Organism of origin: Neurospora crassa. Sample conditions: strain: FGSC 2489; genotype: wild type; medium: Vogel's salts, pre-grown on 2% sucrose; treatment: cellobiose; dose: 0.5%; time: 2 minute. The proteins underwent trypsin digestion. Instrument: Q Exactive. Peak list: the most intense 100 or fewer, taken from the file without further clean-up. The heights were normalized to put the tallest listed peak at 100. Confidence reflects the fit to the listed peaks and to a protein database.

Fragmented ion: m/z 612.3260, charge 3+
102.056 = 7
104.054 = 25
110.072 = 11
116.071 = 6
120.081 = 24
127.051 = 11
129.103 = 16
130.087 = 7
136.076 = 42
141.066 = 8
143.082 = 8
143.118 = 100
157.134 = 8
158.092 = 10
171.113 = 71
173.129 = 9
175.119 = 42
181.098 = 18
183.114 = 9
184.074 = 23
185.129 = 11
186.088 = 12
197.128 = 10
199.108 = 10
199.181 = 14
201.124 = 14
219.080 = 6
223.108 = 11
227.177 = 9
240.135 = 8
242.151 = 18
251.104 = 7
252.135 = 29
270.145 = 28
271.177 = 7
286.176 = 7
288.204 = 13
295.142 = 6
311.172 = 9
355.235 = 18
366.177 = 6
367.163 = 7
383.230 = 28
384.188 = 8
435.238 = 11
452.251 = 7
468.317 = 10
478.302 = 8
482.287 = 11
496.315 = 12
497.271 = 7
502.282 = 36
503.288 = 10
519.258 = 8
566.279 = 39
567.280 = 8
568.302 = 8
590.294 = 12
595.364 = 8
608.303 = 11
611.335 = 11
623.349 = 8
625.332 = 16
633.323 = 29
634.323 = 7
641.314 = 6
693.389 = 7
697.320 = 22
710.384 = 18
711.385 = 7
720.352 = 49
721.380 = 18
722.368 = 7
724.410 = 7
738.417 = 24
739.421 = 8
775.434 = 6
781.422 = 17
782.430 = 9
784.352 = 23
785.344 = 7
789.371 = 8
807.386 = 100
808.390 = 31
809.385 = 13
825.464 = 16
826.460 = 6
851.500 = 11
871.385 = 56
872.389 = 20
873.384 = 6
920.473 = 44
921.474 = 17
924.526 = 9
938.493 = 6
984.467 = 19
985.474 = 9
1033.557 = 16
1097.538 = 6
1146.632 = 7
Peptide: GLANPTALLLSSMM[Oxidation]MLR
ID confidence: about even
Next best: GLANPTALLLSSMMM[Oxidation]LR - less likely
Taxon: Neurospora crassa
Ion assignments (first sequence): y1 175.119; y2 288.204; y4 566.279; y5 697.320; y6 784.352; y7 871.385; y8 984.467; b2 171.113; b3 242.151; b7 625.332; b8 738.417; b9 851.500; y1-NH3 158.092; y2-NH3 271.177; y4-CH4SO 502.282; y5-CH4SO 633.323; y6-CH4SO 720.352; y7-CH4SO 807.386; y8-CH4SO 920.473; y9-CH4SO 1033.557; y10-CH4SO 1146.632; b5-H2O 435.238; b7-NH3 608.303; a2 143.118; internal PTA-H2O 252.135; internal PTA 270.145; internal TAL 286.176; internal PTAL 383.230; internal ANPT 384.188; internal PTALL 496.315; immonium M 104.054; y4-CH4SO M+1 503.288; y4 M+1 567.280; y5-CH4SO M+1 634.323; b8 M+1 739.421; y7-CH4SO M+1 808.390; y7 M+1 872.389; y8-CH4SO M+1 921.474; y8 M+1 985.474